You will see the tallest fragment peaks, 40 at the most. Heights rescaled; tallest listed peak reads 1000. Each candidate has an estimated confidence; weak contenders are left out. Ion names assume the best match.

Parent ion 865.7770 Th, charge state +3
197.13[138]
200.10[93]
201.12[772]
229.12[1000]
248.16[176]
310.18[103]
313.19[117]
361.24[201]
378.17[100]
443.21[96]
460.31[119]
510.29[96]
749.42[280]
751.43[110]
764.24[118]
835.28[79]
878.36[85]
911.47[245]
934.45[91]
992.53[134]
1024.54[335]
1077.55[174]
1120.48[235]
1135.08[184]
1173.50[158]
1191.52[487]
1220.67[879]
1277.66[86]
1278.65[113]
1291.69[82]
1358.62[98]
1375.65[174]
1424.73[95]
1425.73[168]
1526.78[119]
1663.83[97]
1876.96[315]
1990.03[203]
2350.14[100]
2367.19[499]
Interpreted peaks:
248.16 y2
361.24 y3
460.31 y4
749.42 y7
1278.65 y12
1425.73 y13
1526.78 y14
1663.83 y15
1876.96 y18
1990.03 y19
2367.19 y22
229.12 b2
443.21 b4
2350.14 y22-NH3
310.18 b3-H2O
201.12 a2
378.17 internal VDY
Interpretation: VEVDYLGGVHTFSAQ[Deamidated]EISAMVLTK (25%) / none of these (75%)

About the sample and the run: Species of origin: Sordaria macrospora. Recorded for this sample: strain: R19027 (wild type); genotype: wild type; genome: PRJNA391581; material: mycelium; time: 7 days; medium: BMM liquid medium; method: trypsin digestion, pH 8. Digestion enzyme: trypsin.